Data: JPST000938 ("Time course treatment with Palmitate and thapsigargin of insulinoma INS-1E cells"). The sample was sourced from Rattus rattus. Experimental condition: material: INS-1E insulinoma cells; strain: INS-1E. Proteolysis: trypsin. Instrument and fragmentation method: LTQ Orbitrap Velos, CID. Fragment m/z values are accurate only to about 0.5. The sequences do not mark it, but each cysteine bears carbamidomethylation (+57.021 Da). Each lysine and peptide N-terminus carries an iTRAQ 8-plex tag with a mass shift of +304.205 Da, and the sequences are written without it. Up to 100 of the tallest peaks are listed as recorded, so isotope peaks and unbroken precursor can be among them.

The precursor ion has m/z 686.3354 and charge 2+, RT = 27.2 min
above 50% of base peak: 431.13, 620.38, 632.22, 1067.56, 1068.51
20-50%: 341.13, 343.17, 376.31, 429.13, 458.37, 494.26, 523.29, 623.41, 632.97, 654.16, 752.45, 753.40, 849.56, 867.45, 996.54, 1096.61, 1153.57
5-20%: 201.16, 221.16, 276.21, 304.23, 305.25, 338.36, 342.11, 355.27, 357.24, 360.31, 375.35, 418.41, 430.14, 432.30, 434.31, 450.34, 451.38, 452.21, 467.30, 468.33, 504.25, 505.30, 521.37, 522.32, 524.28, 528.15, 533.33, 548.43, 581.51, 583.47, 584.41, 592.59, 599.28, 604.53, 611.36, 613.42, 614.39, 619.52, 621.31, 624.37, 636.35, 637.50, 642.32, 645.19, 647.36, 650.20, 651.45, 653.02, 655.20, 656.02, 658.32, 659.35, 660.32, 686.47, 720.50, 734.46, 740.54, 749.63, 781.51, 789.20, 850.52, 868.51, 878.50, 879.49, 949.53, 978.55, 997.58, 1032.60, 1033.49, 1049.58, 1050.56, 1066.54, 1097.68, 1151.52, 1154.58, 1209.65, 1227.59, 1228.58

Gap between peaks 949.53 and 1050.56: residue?
The peaks are 101.03 apart, matching threonine (T) with residue mass 101.05.

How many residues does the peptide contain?
The peptide has 9 residues.

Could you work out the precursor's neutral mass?
A neutral mass of 1370.656 Da follows from (m/z − 1.00728) × 2.

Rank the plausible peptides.
AEDEEATFR
Match confidence: 99%

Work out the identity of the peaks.
y_2-H2O at 304.23 | b_1 at 376.31 | y_7²⁺ at 434.31 | y_4 at 494.26 | b_2 at 505.30 | b_3 at 620.38 | b_3 13C at 621.31 | y_5 at 623.41 | y_5 13C at 624.37 | y_6-H2O at 734.46 | y_6 at 752.45 | y_6 13C at 753.40 | y_7 at 867.45 | y_7 13C at 868.51 | b_5 at 878.50 | b_5 13C at 879.49 | b_6 at 949.53 | y_8-H2O at 978.55 | y_8 at 996.54 | y_8 13C at 997.58 | b_7-H2O at 1032.60 | b_7 at 1050.56

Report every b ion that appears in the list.
b1, b2, b3, b5, b6 and b7.

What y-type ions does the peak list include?
y4, y5, y6, y7 and y8.

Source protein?
RCG29408 (Smim24, A6K880, Rattus norvegicus), residues 61 to 69.